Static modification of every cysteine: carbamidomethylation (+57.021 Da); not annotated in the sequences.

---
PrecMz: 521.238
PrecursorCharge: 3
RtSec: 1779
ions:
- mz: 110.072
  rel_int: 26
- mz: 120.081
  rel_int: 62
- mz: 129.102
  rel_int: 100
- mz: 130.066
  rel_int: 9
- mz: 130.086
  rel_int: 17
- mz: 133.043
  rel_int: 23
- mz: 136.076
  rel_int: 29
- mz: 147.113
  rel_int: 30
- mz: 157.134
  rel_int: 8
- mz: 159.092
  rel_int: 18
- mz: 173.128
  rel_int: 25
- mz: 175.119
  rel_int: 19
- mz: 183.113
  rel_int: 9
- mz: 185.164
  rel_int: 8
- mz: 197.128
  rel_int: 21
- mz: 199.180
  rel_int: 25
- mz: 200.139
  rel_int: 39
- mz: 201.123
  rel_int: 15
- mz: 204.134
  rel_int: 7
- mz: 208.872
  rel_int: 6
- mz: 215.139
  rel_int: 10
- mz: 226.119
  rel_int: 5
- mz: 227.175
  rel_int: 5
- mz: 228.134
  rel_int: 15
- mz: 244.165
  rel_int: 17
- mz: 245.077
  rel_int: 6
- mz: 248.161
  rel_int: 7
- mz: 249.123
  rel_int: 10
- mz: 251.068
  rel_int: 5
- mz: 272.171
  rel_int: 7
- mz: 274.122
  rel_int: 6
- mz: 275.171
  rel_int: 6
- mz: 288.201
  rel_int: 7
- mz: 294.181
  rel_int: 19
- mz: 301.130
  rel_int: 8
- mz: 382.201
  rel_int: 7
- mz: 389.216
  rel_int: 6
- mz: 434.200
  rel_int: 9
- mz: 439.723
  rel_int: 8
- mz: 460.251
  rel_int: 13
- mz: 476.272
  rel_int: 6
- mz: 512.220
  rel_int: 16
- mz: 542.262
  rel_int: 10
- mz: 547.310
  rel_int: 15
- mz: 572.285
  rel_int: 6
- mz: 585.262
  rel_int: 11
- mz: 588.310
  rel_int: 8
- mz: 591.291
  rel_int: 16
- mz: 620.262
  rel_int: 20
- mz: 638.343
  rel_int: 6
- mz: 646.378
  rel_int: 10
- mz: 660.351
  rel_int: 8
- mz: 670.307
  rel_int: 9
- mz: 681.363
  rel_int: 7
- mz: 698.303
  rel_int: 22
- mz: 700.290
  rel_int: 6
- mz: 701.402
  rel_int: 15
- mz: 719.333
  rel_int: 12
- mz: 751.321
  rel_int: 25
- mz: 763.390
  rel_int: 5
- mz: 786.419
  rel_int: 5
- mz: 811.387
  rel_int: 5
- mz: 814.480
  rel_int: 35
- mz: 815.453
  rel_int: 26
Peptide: HYGPGWLCMANAGK (prob. 99%)
Modifications: only the fixed ones | Molecular formula: C69H100N20O18S2 | Explained intensity: 38% | Backbone bonds with an ion: 10 of 13 | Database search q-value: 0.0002 | Observed mass: 1560.692 Da | Order taken from the database: H1-Y2, G3-G5
Annotation: 147.113 is y1, 204.134 is y2, 275.171 is y3, 389.216 is y4, 460.251 is y5, 591.291 is y6, 751.321 is y7, 301.130 is b2, 512.220 is b5, 698.303 is b6, 811.387 is b7, 129.102 is y1-H2O, 130.086 is y1-NH3, 670.307 is a6, 110.072 is Imm-H, 133.043 is Imm-C(cam), 136.076 is Imm-Y, 159.092 is Imm-W

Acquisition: This one is from Pocillopora acuta. Recorded for this sample: material: whole larvae (pool of 10); time: stage 4 settler. The proteins were cleaved with trypsin. Mass spectrometer Q Exactive HF, fragmentation HCD.